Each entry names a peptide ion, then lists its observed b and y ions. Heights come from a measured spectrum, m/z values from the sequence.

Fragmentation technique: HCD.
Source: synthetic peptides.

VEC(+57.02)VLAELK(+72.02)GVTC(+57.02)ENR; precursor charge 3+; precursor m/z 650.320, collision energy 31
835.373 100 y7
175.119 94 y1
229.118 91 b2
289.162 86 y2
418.204 53 y3
1171.603 10 b10
578.235 7 y4
389.149 7 b3
574.790 6 y9^2
925.443 4 y15^2
731.372 3 y12^2
801.381 3 b7
289.621 2 y4^2
1035.489 2 y8
674.830 1 y11^2

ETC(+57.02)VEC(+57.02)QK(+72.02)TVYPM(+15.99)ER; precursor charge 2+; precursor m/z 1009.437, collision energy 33
548.250 100 y4
711.313 67 y5
911.429 34 y7
175.119 20 y1
810.381 19 y6
1111.545 16 y8
1239.604 14 y9
304.162 4 y2
451.197 3 y3
231.098 3 b2

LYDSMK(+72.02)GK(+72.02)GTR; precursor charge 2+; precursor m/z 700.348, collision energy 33
1123.541 100 y9
590.326 57 y5
1008.514 50 y8
790.442 47 y6
1124.529 40 b9
921.482 23 y7
333.188 16 y3
1286.604 15 y10
277.155 13 b2
175.119 12 y1
392.182 8 b3
533.304 7 y4
479.214 5 b4
461.245 3 y7^2
534.258 3 b8^2
395.725 2 y6^2
276.167 2 y2
504.761 1 y8^2
643.806 1 y10^2
610.254 1 b5

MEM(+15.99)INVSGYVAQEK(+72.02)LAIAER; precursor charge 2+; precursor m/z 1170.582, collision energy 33
1606.844 100 y14
408.126 69 b3
1200.658 53 y10
175.119 51 y1
1519.812 49 y13
375.199 40 y3
1299.727 36 y11
559.320 25 y5
488.283 22 y4
1129.621 21 y9
872.520 21 y7
1705.912 20 y15
1462.790 19 y12
1819.955 17 y16
261.090 17 b2
734.321 15 b6
1001.563 14 y8
635.253 10 b5
672.404 10 y6
1852.882 9 b16
521.210 8 b4
304.162 7 y2

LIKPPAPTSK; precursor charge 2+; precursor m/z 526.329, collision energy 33
697.388 100 y7
349.198 19 y7^2
825.483 18 y8
600.335 17 y6
413.245 17 y8^2
432.245 12 y4
227.175 8 b2
147.113 5 y1
234.145 3 y2

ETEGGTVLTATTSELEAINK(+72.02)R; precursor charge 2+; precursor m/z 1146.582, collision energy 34
1505.781 100 y13
1404.733 78 y12
1333.696 73 y11
175.119 57 y1
1618.865 52 y14
1131.600 38 y9
673.399 36 y5
1232.648 34 y10
489.278 34 y3
802.442 28 y6
1044.568 26 y8
417.162 25 b4

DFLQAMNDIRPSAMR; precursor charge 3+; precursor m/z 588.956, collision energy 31
695.340 100 y12^2
631.311 97 y11^2
415.737 77 y7^2
263.103 70 b2
751.882 50 y13^2
595.792 31 y10^2
175.119 20 y1
561.281 16 y5
530.272 14 y9^2
376.187 13 b3
359.195 9 y6^2
473.250 6 y8^2
377.197 4 y3
575.282 4 b5
504.245 2 b4
717.382 2 y6
281.144 1 y5^2
602.793 1 b10^2

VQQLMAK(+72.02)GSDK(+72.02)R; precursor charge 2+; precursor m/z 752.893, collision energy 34
1036.509 100 y8
905.469 93 y7
375.235 73 y2
634.315 72 y5
1277.652 64 y10
1149.593 60 y9
228.134 57 b2
834.432 52 y6
356.193 48 b3
175.119 29 y1
469.277 12 b4
577.294 7 y4
490.262 4 y3
600.317 3 b5

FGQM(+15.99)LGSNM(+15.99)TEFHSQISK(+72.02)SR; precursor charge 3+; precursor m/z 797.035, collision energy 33
898.915 100 y15^2
877.474 97 y7
1014.533 62 y8
333.156 50 b3
1161.601 49 y9
955.457 43 y16^2
549.299 43 y4
480.191 31 b4
870.404 30 y14^2
790.442 29 y6
662.383 25 y5
175.119 22 y1
1391.691 21 y11
1290.644 20 y10
205.097 19 b2
826.888 16 y13^2
696.349 14 y11^2
507.770 14 y8^2
581.304 13 y9^2
262.151 12 y2
1028.975 12 y17^2
769.867 11 y12^2
462.267 8 y3
593.275 6 b5

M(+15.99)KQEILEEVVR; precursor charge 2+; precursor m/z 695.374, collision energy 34
1114.610 100 y9
986.552 75 y8
744.425 52 y6
857.509 43 y7
175.119 34 y1
276.138 33 b2
631.341 24 y5
502.298 15 y4
404.196 13 b3
373.256 11 y3
621.856 9 y10^2
274.187 7 y2
1242.705 6 y10
533.239 4 b4
646.323 3 b5

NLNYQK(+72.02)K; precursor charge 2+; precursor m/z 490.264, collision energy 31
752.394 100 y5
228.134 49 b2
347.229 46 y2
638.351 40 y4
147.113 33 y1
475.287 17 y3
342.177 9 b3
865.478 5 y6
833.415 4 b6
433.243 3 y6^2
505.241 3 b4
376.701 2 y5^2
319.679 2 y4^2
633.299 1 b5

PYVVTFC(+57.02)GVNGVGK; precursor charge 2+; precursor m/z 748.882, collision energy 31
261.123 100 b2
360.192 63 b3
1038.504 26 y10
1137.572 21 y11
937.456 20 y9
474.267 15 y5
147.113 14 y1
204.134 13 y2
790.388 12 y8
630.357 11 y7
1236.641 10 y12
560.308 8 b5
360.224 8 y4
459.260 7 b4
1023.497 3 b9
569.290 3 y11^2
1399.704 3 y13
573.336 1 y6
303.203 1 y3
707.376 1 b6
867.407 1 b7
1194.561 1 b11